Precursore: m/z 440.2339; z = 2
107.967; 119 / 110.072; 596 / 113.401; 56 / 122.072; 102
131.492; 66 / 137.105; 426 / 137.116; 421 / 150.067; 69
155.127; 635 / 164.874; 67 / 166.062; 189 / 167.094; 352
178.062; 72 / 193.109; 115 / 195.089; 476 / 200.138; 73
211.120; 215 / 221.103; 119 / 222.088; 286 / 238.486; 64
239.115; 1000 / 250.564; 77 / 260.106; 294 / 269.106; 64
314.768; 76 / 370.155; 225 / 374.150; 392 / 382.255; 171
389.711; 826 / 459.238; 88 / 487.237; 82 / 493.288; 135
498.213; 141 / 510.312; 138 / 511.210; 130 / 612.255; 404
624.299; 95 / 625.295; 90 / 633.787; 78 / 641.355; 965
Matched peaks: 155.127 y1+ | 382.255 y3+ | 510.312 y4+ | 641.355 y5+ | 389.711 y6++ | 239.115 b2+ | 370.155 b3+ | 498.213 b4+ | 612.255 b5+ | 137.116 y1-H2O+ | 493.288 y4-NH3+ | 221.103 b2-H2O+ | 211.120 a2+ | 260.106 internal-MQ | 269.106 internal-HM | 374.150 internal-MQN | 487.237 internal-MQNI | 511.210 internal-HMQN | 110.072 imm(H)
Possible peptides:
  THMQNIK[Label:13C(6)15N(2)] 0.99
Mods: a heavy SILAC label on K7; Elemental formula: C30[13C]6H62N10[15N]2O11S; Error: +1.0 ppm; Intensity explained: 70%; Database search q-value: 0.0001; Protein: Septin-9 (SEPTIN9, Q9UHD8); Protein's organism: Homo sapiens; Order not fixed by the main ion series: none

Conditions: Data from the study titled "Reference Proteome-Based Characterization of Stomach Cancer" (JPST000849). Organism: Homo sapiens. The sample: strain: MKN-74; material: cells; health: stomach cancer; fraction: fraction 7. Protein cleavage by trypsin. Spectra from Q Exactive, fragmentation method HCD.